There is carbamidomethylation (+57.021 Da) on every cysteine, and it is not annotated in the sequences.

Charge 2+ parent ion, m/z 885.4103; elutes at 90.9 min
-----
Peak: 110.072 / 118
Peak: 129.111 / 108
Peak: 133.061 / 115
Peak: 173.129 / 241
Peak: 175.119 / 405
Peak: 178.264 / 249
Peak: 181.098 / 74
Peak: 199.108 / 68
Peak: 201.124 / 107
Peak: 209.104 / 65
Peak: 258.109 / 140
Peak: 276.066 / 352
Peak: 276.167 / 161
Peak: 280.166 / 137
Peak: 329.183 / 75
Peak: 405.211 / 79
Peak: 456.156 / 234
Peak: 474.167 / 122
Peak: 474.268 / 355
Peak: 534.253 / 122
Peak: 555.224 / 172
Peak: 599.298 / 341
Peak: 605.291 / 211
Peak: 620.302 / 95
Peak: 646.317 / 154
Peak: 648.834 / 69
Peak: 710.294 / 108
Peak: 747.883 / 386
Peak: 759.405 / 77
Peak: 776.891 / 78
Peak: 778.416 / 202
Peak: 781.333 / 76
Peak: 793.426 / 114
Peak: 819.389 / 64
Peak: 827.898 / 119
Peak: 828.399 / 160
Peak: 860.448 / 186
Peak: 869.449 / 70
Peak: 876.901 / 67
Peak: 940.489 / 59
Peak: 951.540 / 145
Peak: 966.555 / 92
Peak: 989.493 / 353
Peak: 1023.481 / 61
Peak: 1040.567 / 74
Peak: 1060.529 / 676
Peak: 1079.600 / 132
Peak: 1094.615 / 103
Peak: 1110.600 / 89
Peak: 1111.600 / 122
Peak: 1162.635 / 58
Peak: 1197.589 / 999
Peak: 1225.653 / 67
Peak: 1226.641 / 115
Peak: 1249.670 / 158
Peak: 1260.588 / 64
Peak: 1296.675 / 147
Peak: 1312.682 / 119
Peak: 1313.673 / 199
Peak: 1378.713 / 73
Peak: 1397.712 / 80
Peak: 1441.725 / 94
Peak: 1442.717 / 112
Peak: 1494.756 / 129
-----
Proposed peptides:
* DCPTVHAETLGDAIDR (0.99)
Precursor error: +0.6 ppm; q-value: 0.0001; Taxon: Rhizobium etli; Neutral mass: 1768.806 Da; Residues the ladder does not order: G11-D12, A13-D15
Fragment annotation: 175.12 (y1) | 474.27 (y4) | 646.32 (y6) | 759.41 (y7) | 860.45 (y8) | 989.49 (y9) | 1060.53 (y10) | 1197.59 (y11) | 599.30 (y11++) | 648.83 (y12++) | 1397.71 (y13) | 1494.76 (y14) | 747.88 (y14++) | 827.90 (y15++) | 276.07 (b2) | 474.17 (b4) | 710.29 (b6) | 781.33 (b7) | 819.39 (y15-NH3++) | 456.16 (b4-H2O) | 555.22 (b5-H2O) | 876.90 (precursor-NH3++) | 173.13 (TV-CO internal) | 181.10 (PT-H2O internal) | 199.11 (PT internal) | 201.12 (TV internal) | 209.10 (HA internal) | 110.07 (imm. H) | 828.40 (y15++ iso1)

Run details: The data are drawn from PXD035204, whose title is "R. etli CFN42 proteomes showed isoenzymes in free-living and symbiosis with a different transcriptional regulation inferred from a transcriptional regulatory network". Species: Rhizobium etli CFN 42. Experimental condition: strain: CFN42; material: free-living cells; setting: free-living culture; time: 6 h growth; medium: minimal medium with ammonium chloride and succinate. The protease here was trypsin. Peptides were fragmented with HCD and the spectra were recorded on LTQ.